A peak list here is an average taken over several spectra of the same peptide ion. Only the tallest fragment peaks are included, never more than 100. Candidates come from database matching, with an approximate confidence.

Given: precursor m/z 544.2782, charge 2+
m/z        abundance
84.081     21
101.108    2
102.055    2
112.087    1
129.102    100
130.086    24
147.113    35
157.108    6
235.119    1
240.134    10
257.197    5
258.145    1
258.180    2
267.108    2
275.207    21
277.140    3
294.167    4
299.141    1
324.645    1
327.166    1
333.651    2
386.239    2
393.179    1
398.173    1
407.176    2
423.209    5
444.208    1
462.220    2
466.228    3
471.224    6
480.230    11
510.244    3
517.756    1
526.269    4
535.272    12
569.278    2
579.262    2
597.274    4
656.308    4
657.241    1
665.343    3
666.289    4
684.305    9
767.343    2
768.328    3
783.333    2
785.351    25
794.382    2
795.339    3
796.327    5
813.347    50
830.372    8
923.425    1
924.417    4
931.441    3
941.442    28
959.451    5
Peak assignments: 129.10 [y1-18]; 813.35 [b7]; 147.11 [y1]; 941.44 [b8]; 785.35 [a7]; 130.09 [y1-17]; 275.21 [y2]; 84.08 [Imm-K-17]; 535.27 [parent-18^2]; 240.13 [int EK-18]; 684.31 [b6]; 471.22 [b8^2]; 257.20 [y2-18]; 423.21 [b3]; 796.33 [b7-17]; 924.42 [b8-17]; 666.29 [b6-18]; 294.17 [b2]; 656.31 [a6]; 597.27 [b5]; 466.23 [y8^2]; 795.34 [b7-18]; 931.44 [y8]; 665.34 [y6]; 510.24 [b4]; 277.14 [b2-17]; 794.38 [y7]; 101.11 [Imm-K]; 258.18 [y2-17]; 333.65 [b6-18^2]; 579.26 [b5-18]; 102.06 [Imm-E]; 386.24 [y3-18]; 462.22 [b8-18^2]; 267.11 [int HE]; 569.28 [a5]; 407.18 [b7^2]; 112.09 [Imm-R-17]; 923.43 [b8-18]; 398.17 [b7-18^2]; 258.15 [int EK]; 299.14 [b5^2]
ID: RHESSSEKK
Match confidence: confident, 99%
Runners-up: none
Mods: none; Formula: C43H74N16O17; Calculated mass: 1086.5418 Da; Explained intensity: 90%; Bond coverage: 8 of 8; Source protein: Filaggrin (FLG, P20930); Residues the ladder does not order: none

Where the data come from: Taxon: Homo sapiens. MS2 fragmentation method: HCD.